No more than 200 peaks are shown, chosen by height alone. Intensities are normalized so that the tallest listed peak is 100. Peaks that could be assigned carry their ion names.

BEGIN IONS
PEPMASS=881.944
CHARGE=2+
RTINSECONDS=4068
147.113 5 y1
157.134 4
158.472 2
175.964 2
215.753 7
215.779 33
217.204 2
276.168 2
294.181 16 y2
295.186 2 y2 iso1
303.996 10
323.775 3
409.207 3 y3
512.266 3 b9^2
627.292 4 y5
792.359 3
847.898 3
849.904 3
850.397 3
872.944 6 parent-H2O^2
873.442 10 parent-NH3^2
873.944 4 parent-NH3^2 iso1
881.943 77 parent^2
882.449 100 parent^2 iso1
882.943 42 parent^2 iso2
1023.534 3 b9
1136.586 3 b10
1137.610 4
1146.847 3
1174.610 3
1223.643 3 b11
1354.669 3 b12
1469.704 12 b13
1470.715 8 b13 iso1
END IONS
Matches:
  RPLQAEEQALSMDFK [fairly confident, 90%]
Modifications: none
Molecular formula: C76H123N21O25S
Cleavages seen: 6 of 14
Source protein: Transmembrane ascorbate-dependent reductase CYB561 (CYB561, P10897)
Precursor neutral mass: 1761.873 Da
Residues the ladder does not order: R1-A9

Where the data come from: This sample is of Bos taurus origin. The study asks how a high versus moderate plane of nutrition from 2 to 12 weeks of age affects the proteome of the hypothalamic arcuate nucleus in dairy bull calves, in the context of earlier reproductive development. Arcuate nucleus tissue was collected at 12 weeks of age from calves in both diet groups and analysed by label-free proteomics, alongside miRNA and mRNA sequencing. Tissue homogenised with beads, protein extracted and digested with the PreOmics iST kit; peptides in 3% acetonitrile/0.1% formic acid analysed by label-free nanoLC-MS/MS on an M-Class UPLC coupled to a Q Exactive HF-X; MaxQuant/Andromeda search. Sample details: material: hypothalamic arcuate nucleus. Protease: trypsin. Ions fragmented via HCD.